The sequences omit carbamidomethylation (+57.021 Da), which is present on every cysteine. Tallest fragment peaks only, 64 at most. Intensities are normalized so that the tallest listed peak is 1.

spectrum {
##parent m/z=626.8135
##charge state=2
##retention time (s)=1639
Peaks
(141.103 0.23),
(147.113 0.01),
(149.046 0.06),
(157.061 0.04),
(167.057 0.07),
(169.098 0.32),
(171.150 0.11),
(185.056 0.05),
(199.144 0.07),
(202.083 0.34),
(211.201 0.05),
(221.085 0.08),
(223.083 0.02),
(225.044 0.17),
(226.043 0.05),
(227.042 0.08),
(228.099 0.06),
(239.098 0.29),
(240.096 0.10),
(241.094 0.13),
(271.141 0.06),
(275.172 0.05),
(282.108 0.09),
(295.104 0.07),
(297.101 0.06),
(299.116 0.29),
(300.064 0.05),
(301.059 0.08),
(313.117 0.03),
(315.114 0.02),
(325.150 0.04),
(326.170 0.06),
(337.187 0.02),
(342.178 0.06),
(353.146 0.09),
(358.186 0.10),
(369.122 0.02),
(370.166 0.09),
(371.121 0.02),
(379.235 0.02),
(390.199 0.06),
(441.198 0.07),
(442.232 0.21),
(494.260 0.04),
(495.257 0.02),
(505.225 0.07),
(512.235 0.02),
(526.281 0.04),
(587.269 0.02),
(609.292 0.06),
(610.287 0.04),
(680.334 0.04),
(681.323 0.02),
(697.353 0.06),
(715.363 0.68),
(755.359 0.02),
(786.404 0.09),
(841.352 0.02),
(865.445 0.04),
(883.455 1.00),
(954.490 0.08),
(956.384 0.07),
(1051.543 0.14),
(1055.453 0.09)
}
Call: SNPAPAPLDDAGK, probability 99%
Calculated monoisotopic mass: 1251.6095 Da
Matched intensity: 61%
Backbone bonds with an ion: 9 of 12
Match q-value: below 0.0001
Protein's organism: Brucella abortus
Explained peaks: 883.455 y9 | 715.363 y7 | 202.083 b2 | 169.098 internal PA | 141.103 internal PA-CO | 442.232 y9++ | 1051.543 y11 | 358.186 y7++ | 353.146 b4-NH3 | 282.108 b3-NH3 | 786.404 y8 | 954.490 y10 | 441.198 internal PLDD | 505.225 y5 | 271.141 a3 | 697.353 y7-H2O | 326.170 internal PLD | 609.292 internal PAPLDD | 390.199 y4 | 275.172 y3 | 185.056 b2-NH3 | 526.281 y11++ | 865.445 y9-H2O | 494.260 internal PAPLD | 512.235 internal PLDDA | 379.235 internal PAPL | 337.187 internal PAPA | 147.113 y1

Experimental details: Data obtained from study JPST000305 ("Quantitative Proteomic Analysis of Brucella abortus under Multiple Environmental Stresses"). Source species: Brucella abortus. Experimental condition: strain: 104-M; material: cells. Digestion: trypsin. Run on Q Exactive.